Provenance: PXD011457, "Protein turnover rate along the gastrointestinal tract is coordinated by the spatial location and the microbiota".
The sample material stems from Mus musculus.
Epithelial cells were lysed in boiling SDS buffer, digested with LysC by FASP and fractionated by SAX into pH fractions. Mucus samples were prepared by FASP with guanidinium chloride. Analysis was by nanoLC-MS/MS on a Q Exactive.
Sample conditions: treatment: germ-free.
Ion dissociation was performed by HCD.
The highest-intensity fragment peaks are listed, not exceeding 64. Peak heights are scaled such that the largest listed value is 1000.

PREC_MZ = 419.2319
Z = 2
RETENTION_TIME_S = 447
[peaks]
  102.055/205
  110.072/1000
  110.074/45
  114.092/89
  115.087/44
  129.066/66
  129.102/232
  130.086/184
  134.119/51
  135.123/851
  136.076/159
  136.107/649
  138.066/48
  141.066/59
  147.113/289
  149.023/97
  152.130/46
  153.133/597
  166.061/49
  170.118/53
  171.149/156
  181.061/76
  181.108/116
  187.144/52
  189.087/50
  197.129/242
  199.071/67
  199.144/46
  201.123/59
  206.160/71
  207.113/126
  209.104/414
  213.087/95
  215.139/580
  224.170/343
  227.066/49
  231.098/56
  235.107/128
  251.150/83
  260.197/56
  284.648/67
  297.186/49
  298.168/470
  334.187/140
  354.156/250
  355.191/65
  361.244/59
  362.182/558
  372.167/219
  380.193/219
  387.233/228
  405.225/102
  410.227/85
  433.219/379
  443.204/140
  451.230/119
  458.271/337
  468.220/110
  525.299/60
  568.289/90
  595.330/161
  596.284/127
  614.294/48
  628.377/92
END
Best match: ELHAYAK(+6)
Probability correct: 0.99
Runners-up: none
PTMs: a heavy SILAC label on K7; Elemental formula: C32[13C]6H58N10O11; Monoisotopic mass: 836.4488 Da; Mass error: +0.6 ppm; Explained intensity: 71%; Bond coverage: 5 of 6; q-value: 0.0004; From protein: ATP-dependent translocase ABCB1 (Abcb1a, P21447); Position in protein: 239-245; Taxon: Mus musculus; Precursor neutral mass: 836.449 Da
What each peak is: 102.06: a1 | 110.07: immonium H | 135.12: y1-H2O | 136.08: immonium Y | 136.11: y1-NH3 | 153.13: y1 | 181.11: int. HA-CO | 206.16: y2-H2O | 207.11: int. AY-CO | 209.10: int. HA | 215.14: a2 | 224.17: y2 | 235.11: int. AY | 251.15: int. LH | 298.17: y5(2+) | 362.18: b3-H2O | 372.17: int. HAY | 380.19: b3 | 387.23: y3 | 410.23: precursor-H2O(2+) | 433.22: b4-H2O | 443.20: int. HAYA | 451.23: b4 | 458.27: y4 | 595.33: y5 | 596.28: b5-H2O | 614.29: b5